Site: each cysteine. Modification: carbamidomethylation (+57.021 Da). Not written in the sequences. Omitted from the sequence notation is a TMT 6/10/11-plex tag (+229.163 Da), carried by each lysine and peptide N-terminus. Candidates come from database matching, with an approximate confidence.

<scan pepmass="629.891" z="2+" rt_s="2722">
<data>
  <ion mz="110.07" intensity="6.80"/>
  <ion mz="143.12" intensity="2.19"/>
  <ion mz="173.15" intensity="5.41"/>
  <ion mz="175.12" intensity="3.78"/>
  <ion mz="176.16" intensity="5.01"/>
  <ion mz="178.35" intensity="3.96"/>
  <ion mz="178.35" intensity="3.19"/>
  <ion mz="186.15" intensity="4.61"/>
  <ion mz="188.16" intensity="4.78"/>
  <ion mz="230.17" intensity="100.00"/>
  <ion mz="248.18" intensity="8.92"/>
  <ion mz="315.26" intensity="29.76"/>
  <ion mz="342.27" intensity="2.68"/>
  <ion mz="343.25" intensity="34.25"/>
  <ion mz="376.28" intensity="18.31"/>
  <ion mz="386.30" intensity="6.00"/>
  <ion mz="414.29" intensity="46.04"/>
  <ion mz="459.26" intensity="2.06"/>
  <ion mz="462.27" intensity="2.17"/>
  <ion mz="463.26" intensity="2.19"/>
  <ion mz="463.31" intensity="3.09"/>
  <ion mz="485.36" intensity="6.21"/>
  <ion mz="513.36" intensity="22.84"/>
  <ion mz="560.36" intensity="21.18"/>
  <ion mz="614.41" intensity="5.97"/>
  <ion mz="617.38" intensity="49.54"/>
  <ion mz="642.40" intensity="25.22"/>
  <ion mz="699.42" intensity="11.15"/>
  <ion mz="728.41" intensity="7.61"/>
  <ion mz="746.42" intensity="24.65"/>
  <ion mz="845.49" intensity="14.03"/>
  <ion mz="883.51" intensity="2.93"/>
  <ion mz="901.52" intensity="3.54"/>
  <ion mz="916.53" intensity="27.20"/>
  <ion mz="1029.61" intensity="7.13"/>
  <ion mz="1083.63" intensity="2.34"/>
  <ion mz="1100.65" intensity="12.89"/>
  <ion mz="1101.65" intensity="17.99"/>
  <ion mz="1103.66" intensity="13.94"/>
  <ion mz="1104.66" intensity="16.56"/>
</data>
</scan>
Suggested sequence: IAVEGPSK (weak); else LAVEGPSK (weak)
The I/L forms fit the peaks equally well.
Annotation (top candidate): 376.28 is y1, 463.31 is y2, 560.36 is y3, 617.38 is y4, 746.42 is y5, 845.49 is y6, 916.53 is y7, 343.25 is b1, 414.29 is b2, 513.36 is b3, 642.40 is b4, 699.42 is b5, 883.51 is b7, 728.41 is y5-H2O, 315.26 is a1, 386.30 is a2, 485.36 is a3, 614.41 is a4, 230.17 is cleaved tag

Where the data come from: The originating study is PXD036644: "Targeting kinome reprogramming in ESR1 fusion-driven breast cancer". The study's record names Homo sapiens and Mus musculus. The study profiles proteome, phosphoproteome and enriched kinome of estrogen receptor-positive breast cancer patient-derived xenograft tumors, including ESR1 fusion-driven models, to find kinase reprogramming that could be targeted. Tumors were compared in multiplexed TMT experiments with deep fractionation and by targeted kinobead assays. Sample conditions: material: patient-derived xenograft tumor; clinical group: ER-positive breast cancer; fraction: 04. Cleaved with trypsin. Instrument used: LTQ Orbitrap. Fragmentation used: HCD.